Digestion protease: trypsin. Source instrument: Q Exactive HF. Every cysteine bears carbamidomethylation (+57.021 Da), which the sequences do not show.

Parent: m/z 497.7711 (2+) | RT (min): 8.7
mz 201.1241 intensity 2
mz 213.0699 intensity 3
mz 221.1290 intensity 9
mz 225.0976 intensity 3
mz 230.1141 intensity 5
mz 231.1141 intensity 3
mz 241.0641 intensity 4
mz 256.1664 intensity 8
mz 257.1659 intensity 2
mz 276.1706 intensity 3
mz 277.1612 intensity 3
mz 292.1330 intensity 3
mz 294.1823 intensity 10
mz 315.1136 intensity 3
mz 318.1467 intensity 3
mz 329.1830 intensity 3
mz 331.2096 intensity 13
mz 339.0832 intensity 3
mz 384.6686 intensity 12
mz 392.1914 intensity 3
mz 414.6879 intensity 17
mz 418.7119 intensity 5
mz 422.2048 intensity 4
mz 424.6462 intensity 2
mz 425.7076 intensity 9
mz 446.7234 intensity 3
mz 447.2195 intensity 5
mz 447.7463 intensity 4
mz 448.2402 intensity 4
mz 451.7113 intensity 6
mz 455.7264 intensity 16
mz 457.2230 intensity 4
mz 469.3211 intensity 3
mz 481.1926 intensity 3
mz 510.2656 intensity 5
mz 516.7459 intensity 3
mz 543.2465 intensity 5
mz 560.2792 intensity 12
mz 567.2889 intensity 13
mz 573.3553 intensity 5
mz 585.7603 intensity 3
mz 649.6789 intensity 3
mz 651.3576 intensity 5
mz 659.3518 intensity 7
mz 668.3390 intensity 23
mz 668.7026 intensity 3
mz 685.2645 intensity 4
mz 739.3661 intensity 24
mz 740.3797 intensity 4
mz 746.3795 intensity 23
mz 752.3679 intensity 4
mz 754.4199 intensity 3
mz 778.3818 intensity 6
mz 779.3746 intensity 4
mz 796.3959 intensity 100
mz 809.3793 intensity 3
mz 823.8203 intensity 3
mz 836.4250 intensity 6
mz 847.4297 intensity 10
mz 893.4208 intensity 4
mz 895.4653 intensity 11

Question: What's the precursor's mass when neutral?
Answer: 993.528 Da; that is (m/z − 1.00728) times 2.

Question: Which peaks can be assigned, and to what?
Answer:
y2 +TR	276.1706
y4 +AY	510.2656
y5 +G	567.2889
y6 +T	668.3390
y7 +A	739.3661
y8 +G	796.3959
y9 +V	895.4653
y9^2+	448.2402
b3 +VVG	256.1664
y3-NH3	422.2048
y8-H2O	778.3818
y8-NH3	779.3746
internal-GAT	230.1141
internal-VGAT	329.1830

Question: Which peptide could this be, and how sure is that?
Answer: VVGATGAYTR
ID confidence: confident
Alternative assignments: n/a

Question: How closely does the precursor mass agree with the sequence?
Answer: From the calculated m/z, 497.7694, an error of +3.3 ppm follows.

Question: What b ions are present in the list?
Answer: b3.

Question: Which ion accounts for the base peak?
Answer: Assignment for m/z 796.3959: y8, i.e. the last 8 residues (GATGAYTR), charge 1+.

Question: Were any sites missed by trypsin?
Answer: None.